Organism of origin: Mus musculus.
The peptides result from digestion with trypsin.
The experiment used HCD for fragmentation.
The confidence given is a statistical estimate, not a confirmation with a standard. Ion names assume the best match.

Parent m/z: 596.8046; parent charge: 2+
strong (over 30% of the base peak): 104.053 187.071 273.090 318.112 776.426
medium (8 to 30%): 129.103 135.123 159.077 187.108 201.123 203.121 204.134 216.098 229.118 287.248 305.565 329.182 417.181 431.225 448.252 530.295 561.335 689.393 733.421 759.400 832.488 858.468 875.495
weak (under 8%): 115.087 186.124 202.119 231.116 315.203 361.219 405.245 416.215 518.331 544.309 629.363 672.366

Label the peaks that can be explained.
y2 +GK 204.134, y3 +R[+0.9840] 361.219, y4 +S 448.252, y5 +L 561.335, y6 +Q 689.393, y7 +S 776.426, y8 +V 875.495, b2 +DA 187.071, b3 +M 318.112, b4 +V 417.181, y1-18 129.103, y2-18 186.124, y2-17 187.108, y4-17 431.225, y5-17 544.309, y6-17 672.366, y7-17 759.400, y8-17 858.468, a2 159.077, LS internal 201.123, MV-28 internal 203.121, SQ internal 216.098, MV internal 231.116, SQL internal 329.182, SQLS internal 416.215, immonium M 104.053

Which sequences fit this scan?
DAMVSQLSR[+0.9840]GK
Confidence: 0.90
Next best: nothing close

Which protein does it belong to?
Myosin-4 (Myh4, Q5SX39), residues 1299 to 1309.

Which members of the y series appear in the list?
y2, y3, y4, y5, y6, y7 and y8.

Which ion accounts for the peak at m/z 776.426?
The annotation at m/z 776.426 is y7, which stands for the last 7 residues (SQLSRGK), charge 1+.

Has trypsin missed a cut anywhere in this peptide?
Zero missed sites.